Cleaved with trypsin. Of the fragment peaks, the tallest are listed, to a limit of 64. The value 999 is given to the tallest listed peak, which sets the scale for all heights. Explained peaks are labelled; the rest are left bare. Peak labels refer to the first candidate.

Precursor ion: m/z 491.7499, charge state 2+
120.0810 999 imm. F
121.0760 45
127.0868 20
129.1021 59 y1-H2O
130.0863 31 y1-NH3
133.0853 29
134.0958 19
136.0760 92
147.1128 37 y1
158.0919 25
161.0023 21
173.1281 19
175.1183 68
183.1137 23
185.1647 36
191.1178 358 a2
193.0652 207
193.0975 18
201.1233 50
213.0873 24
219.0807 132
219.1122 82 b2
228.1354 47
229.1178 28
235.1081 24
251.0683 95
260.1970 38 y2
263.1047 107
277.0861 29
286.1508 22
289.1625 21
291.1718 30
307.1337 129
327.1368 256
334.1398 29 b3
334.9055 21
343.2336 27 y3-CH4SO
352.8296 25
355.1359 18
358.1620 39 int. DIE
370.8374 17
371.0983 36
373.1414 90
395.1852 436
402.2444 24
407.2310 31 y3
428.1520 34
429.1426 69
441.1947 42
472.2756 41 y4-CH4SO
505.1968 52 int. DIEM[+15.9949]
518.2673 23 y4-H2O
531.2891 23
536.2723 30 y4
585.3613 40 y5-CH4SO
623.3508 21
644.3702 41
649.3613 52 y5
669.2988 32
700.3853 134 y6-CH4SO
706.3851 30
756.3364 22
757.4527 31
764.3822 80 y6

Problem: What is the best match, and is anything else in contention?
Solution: AFDIEM[+15.9949]IK (confidence 99%)

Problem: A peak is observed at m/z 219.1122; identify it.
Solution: The identity of the m/z 219.1122 peak is b2: the first 2 residues (AF), charge 1+.

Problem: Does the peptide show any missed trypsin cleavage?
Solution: No, none.

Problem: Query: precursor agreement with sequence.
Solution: Computed m/z 491.7493, giving +1.1 ppm error.

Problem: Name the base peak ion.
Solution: m/z 120.0810 is identified as imm. F, representing the immonium ion of phenylalanine.